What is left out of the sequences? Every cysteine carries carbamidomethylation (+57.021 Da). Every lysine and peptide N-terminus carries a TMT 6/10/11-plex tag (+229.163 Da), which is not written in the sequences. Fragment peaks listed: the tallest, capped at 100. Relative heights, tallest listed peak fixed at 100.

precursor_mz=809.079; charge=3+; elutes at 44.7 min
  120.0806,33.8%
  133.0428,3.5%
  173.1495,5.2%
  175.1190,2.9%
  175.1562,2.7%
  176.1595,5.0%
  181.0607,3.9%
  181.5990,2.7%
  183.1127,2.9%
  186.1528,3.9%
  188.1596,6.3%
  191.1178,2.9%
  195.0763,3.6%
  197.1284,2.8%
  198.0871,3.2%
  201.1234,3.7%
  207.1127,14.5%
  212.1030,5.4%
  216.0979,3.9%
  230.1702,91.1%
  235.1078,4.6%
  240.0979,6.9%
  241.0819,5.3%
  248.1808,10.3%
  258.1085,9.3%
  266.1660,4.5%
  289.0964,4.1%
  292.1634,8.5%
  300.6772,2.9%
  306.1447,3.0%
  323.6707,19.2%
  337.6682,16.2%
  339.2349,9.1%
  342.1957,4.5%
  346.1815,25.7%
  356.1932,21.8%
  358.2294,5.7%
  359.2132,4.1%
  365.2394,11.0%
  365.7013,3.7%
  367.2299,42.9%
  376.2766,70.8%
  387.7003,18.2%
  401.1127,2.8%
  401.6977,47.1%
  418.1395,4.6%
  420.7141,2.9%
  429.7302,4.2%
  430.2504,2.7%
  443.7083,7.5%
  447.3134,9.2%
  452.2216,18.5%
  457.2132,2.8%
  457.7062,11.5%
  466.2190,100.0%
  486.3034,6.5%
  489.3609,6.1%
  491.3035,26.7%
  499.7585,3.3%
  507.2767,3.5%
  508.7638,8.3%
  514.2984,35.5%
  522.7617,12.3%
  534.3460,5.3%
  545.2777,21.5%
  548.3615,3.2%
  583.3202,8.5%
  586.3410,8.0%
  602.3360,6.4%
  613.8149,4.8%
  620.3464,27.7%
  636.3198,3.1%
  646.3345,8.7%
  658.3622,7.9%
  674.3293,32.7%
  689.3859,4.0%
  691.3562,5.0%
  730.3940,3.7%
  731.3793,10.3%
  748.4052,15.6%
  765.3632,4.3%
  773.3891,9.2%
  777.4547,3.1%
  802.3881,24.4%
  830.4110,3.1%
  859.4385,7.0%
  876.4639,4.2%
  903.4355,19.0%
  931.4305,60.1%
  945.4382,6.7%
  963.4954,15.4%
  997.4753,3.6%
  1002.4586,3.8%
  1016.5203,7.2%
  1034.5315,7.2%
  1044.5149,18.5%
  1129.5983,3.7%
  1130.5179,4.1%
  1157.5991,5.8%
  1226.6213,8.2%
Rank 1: HFCQEILSFASQQEDK
Match probability: 0.99
Molecular formula: C101[13C]8H167N25[15N]2O33S; Theoretical neutral mass: 2424.2149 Da; Intensity explained: 72%; Source protein: Trafficking protein particle complex subunit 10 (Trappc10, F1MAQ4); Protein positions: 558-573; Species: Rattus norvegicus
Marked peaks:
466.2190: b5²⁺
230.1702: intact tag
376.2766: y1
931.4305: b5
401.6977: b4²⁺
367.2299: b1
514.2984: b2
120.0806: F immonium
674.3293: b3
620.3464: y3
491.3035: y2
802.3881: b4
903.4355: a5
1044.5149: b6
337.6682: b3²⁺
748.4052: y4
963.4954: y6
207.1127: SF-CO internal
522.7617: b6²⁺
457.7062: b5-NH3²⁺
731.3793: y4-NH3
258.1085: QE internal
339.2349: a1
646.3345: a3
508.7638: y7-H2O²⁺
1226.6213: b8-H2O
1016.5203: y7-H2O
1034.5315: y7
859.4385: y5-NH3
240.0979: QE-H2O internal
486.3034: a2
602.3360: y3-H2O
1157.5991: b7
691.3562: y10²⁺
613.8149: b8-H2O²⁺
235.1078: SF internal
418.1395: CQE internal
876.4639: y5
429.7302: y5-H2O²⁺
289.0964: CQ internal
216.0979: SQ internal
730.3940: y4-H2O
1129.5983: a7
201.1234: LS internal
365.7013: y4-H2O²⁺
133.0428: C(cam) immonium
198.0871: SQ-H2O internal
830.4110: b12-H2O²⁺
306.1447: SFA internal
183.1127: LS-H2O internal
457.2132: b5-H2O²⁺

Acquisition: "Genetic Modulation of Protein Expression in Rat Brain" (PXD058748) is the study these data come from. Taxonomy: Rattus norvegicus. Conditions of this sample: material: whole brain. The proteins were cleaved with trypsin. Fragment spectra were generated by HCD and measured on Orbitrap Fusion.